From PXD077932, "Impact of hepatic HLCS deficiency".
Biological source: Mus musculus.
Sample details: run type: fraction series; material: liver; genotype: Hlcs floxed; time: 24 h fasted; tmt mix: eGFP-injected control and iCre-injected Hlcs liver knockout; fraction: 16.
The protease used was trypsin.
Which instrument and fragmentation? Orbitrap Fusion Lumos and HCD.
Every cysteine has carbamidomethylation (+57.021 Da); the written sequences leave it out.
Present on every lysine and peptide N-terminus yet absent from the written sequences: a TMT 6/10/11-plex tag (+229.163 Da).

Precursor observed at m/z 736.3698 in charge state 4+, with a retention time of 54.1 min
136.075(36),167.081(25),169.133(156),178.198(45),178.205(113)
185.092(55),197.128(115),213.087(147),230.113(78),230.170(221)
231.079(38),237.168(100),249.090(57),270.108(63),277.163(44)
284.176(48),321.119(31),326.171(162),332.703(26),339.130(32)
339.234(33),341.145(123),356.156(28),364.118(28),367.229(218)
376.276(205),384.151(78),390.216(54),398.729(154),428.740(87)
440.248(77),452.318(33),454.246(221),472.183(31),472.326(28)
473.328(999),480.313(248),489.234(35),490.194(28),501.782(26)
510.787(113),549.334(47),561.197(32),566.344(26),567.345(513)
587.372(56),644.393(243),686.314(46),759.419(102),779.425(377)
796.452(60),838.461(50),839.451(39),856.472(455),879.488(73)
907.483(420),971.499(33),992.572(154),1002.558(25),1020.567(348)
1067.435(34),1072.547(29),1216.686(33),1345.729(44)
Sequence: HISPDQLPVEYGGTM(+15.99)TDPDGNPK
Probability correct: 99%
Modified residues: oxidation on M15
Elemental formula: C122[13C]8H202N30[15N]2O43S
Calculated mass: 2941.4533 Da
Mass error: -1.1 ppm
Intensity explained: 88%
Cleavages seen: 17 of 22
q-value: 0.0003
Source protein: SEC14-like protein 2 (Sec14l2, Q99J08)
Taxon: Mus musculus
Neutral mass: 2941.450 Da
Peak annotations: 376.276: y1 | 473.328: y2 | 237.168: y2 2+ | 587.372: y3 | 644.393: y4 | 759.419: y5 | 856.472: y6 | 428.740: y6 2+ | 971.499: y7 | 1072.547: y8 | 367.229: b1 | 480.313: b2 | 567.345: b3 | 284.176: b3 2+ | 332.703: b4 2+ | 779.425: b5 | 390.216: b5 2+ | 907.483: b6 | 454.246: b6 2+ | 1020.567: b7 | 510.787: b7 2+ | 1216.686: b9 | 1345.729: b10 | 838.461: y6-H2O | 839.451: y6-NH3 | 549.334: b3-H2O | 1002.558: b7-H2O | 501.782: b7-H2O 2+ | 339.234: a1 | 452.318: a2 | 879.488: a6 | 992.572: a7 | 167.081: int. SP-H2O | 169.133: int. PV-CO | 185.092: int. SP | 197.128: int. PV | 213.087: int. PD | 231.079: int. TM(+15.99)-H2O | 249.090: int. TM(+15.99) | 270.108: int. PDG | 326.171: int. PVE | 341.145: int. PDQ | 364.118: int. M(+15.99)TD | 384.151: int. PDGN | 489.234: int. PVEY | 136.075: Y immonium | 230.170: whole tag